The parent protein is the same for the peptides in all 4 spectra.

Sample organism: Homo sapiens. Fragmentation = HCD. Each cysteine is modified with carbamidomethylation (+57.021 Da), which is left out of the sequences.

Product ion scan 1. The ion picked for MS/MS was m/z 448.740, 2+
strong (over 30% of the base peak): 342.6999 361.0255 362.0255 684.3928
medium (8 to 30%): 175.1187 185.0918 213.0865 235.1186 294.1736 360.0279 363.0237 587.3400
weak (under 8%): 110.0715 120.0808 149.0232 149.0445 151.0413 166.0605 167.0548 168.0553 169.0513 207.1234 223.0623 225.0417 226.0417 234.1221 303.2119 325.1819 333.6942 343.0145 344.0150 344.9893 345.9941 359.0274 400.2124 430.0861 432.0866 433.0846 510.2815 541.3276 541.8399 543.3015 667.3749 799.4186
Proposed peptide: PDPHFKR
P(correct): 0.95
Alternative assignments: nothing close
Fragment annotation: y1 at 175.12 | y2 at 303.21 | y4 at 587.34 | y4 2+ at 294.17 | y5 at 684.39 | y5 2+ at 342.70 | y6 at 799.42 | y6 2+ at 400.21 | b2 at 213.09 | a2 at 185.09 | internal-PH-CO at 207.12 | internal-PH at 235.12 | internal-PHFK at 510.28 | Imm-H at 110.07 | Imm-F at 120.08

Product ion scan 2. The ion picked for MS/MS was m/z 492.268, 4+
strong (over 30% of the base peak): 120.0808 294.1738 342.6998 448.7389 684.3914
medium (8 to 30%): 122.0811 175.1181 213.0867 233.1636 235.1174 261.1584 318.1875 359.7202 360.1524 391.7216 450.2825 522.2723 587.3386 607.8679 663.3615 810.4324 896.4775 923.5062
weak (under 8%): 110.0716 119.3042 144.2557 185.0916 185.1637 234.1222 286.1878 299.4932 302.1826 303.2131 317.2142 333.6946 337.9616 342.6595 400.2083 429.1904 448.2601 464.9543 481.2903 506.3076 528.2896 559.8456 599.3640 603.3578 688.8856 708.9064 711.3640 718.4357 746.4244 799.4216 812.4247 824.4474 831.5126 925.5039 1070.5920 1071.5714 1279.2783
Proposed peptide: [Acetyl]-LTKMFFLFPDPHFKR
P(correct): 0.90
Alternative assignments: nothing close
Fragment annotation: y1 at 175.12 | y2 at 303.21 | y3 at 450.28 | y4 at 587.34 | y4 2+ at 294.17 | y5 at 684.39 | y5 2+ at 342.70 | y6 at 799.42 | y6 2+ at 400.21 | y7 at 896.48 | y7 2+ at 448.74 | y7 3+ at 299.49 | y8 2+ at 522.27 | b5 at 663.36 | b6 at 810.43 | b7 at 923.51 | y2-NH3 at 286.19 | internal-PD-CO at 185.09 | internal-PD at 213.09 | internal-FL-CO at 233.16 | internal-PH at 235.12 | internal-FL at 261.16 | internal-FPD at 360.15 | Imm-H at 110.07 | Imm-F at 120.08

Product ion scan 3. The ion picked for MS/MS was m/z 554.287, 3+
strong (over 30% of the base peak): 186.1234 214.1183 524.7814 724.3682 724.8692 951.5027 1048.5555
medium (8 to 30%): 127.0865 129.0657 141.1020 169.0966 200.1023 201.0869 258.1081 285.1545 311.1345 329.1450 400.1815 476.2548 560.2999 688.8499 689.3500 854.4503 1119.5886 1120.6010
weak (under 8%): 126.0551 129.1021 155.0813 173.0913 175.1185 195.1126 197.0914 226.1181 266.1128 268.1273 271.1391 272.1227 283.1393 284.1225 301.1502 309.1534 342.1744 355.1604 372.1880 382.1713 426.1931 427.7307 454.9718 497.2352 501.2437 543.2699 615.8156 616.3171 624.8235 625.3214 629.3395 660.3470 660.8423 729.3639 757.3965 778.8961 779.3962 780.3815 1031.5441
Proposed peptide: NVAGAEAPPPQKRYY
P(correct): 0.99
Alternative assignments: nothing close
Fragment annotation: y3 at 501.24 | y4 at 629.34 | y5 at 757.40 | y6 at 854.45 | y6 2+ at 427.73 | y7 at 951.50 | y7 2+ at 476.25 | y8 at 1048.56 | y8 2+ at 524.78 | y9 at 1119.59 | y9 2+ at 560.30 | y10 2+ at 624.82 | y12 2+ at 688.85 | y13 2+ at 724.37 | b2 at 214.12 | b3 at 285.15 | b4 at 342.17 | y10-H2O 2+ at 615.82 | b2-NH3 at 197.09 | b3-NH3 at 268.13 | a2 at 186.12 | internal-AG at 129.07 | internal-AP-CO at 141.10 | internal-AP at 169.10 | internal-AE-CO at 173.09 | internal-PP at 195.11 | internal-AGA at 200.10 | internal-AE at 201.09 | internal-PQ at 226.12 | internal-GAE at 258.11 | internal-AEA at 272.12 | internal-AGAE at 329.15 | y10-H2O 2+ isotope at 616.32 | y10 2+ isotope at 625.32 | y12 2+ isotope at 689.35 | y13 2+ isotope at 724.87 | y9 isotope at 1120.60

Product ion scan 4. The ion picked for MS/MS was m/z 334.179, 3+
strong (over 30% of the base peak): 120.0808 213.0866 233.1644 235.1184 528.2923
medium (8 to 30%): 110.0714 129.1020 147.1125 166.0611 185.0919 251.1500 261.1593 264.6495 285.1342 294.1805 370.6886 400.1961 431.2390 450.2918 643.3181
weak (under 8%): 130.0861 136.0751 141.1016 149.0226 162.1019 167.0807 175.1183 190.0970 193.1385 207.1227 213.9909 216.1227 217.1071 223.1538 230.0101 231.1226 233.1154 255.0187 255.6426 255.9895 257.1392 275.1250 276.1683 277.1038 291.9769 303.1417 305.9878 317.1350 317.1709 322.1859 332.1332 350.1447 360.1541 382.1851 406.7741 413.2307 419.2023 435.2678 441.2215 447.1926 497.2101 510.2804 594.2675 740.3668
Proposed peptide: LFPDPHFK
P(correct): 0.99
Alternative assignments: nothing close
Fragment annotation: y1 at 147.11 | y2 at 294.18 | y3 at 431.24 | y3 2+ at 216.12 | y4 at 528.29 | y4 2+ at 264.65 | y5 at 643.32 | y6 at 740.37 | y6 2+ at 370.69 | b2 at 261.16 | y1-H2O at 129.10 | y1-NH3 at 130.09 | y2-H2O at 276.17 | y3-H2O at 413.23 | y4-H2O at 510.28 | a2 at 233.16 | internal-PD-CO at 185.09 | internal-PH-CO at 207.12 | internal-PD at 213.09 | internal-PH at 235.12 | internal-HF-CO at 257.14 | internal-HF at 285.13 | internal-DPH at 350.14 | internal-FPD at 360.15 | internal-PHF at 382.19 | internal-DPHF at 497.21 | internal-PDPHF at 594.27 | Imm-H at 110.07 | Imm-F at 120.08

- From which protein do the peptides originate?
  tRNA (guanine-N(7)-)-methyltransferase (METTL1, Q9UBP6).

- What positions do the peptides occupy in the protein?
  NVAGAEAPPPQKRYY (7-21), LTKMFFLFPDPHFKR (154-168), LFPDPHFK (160-167), PDPHFKR (162-168).

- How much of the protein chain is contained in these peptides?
  11% of the protein: 30 of 276 residues.